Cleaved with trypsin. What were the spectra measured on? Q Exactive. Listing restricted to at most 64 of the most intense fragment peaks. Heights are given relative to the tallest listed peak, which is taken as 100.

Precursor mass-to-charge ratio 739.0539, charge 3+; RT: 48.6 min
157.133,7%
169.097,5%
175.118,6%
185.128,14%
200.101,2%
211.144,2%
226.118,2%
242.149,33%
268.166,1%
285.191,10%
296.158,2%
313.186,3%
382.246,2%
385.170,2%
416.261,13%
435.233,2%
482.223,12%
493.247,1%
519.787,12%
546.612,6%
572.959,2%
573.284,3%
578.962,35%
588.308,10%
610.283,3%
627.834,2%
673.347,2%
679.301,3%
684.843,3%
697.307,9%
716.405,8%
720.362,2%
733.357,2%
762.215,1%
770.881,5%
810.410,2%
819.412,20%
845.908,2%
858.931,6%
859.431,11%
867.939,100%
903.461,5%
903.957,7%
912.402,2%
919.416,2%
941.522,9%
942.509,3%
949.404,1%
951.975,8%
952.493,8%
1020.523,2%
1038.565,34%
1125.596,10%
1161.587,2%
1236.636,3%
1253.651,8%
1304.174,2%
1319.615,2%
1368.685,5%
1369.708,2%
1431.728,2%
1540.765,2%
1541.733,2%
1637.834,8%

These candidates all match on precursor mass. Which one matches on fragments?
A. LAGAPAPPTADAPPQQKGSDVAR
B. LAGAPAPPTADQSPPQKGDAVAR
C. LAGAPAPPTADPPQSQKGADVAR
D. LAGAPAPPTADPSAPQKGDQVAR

(B)

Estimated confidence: 0.99
Fragment ions: a2 = 157.133, internal AP = 169.097, y1 = 175.118, b2 = 185.128, internal AGA = 200.101, internal PQ = 226.118, b3 = 242.149, a4 = 285.191, internal PPT = 296.158, b4 = 313.186, internal PTAD = 385.170, y4 = 416.261, internal PPTAD = 482.223, y10++ = 519.787, y6 = 588.308, internal PPTADQ = 610.283, y13++ = 684.843, y7 = 716.405, y14++ = 720.362, y15++ = 770.881, y16-H2O++ = 810.410, y16++ = 819.412, y17-H2O++ = 858.931, y17-NH3++ = 859.431, y17++ = 867.939, y18++ = 903.461, y18++ 13C = 903.957, y9 = 941.522, y19++ = 951.975, y10 = 1038.565, y11 = 1125.596, y12-NH3 = 1236.636, y12 = 1253.651, y13 = 1368.685, y15 = 1540.765, y16 = 1637.834